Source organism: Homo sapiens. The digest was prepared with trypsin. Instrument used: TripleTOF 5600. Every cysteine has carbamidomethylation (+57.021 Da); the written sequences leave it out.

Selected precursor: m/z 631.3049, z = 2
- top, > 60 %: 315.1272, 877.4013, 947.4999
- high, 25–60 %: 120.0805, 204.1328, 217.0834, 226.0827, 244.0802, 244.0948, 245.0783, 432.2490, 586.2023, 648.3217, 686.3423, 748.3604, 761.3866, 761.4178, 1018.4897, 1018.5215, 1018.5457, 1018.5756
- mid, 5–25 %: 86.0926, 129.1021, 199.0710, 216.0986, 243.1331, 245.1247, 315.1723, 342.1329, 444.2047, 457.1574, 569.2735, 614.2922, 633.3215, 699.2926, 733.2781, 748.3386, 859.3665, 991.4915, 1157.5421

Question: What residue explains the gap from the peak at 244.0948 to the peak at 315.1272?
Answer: For a gap of 71.0324, the match is alanine (A), with residue mass 71.0371.

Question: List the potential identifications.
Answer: NEAWLSEVEGK
Confidence in the match: almost certain, 99%
Not ruled out: none in contention

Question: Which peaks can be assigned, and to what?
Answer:
y1-H2O: 129.10
y2: 204.13
a2: 216.10
b2-H2O: 226.08
b2: 244.09
b3: 315.13
y3-H2O: 315.17
y4: 432.25
b5: 614.29
y6: 648.32
y7: 761.42
y8: 947.50
y9: 1018.52

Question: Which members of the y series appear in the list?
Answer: y2, y4, y6, y7, y8 and y9.

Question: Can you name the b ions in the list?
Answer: b2, b3 and b5.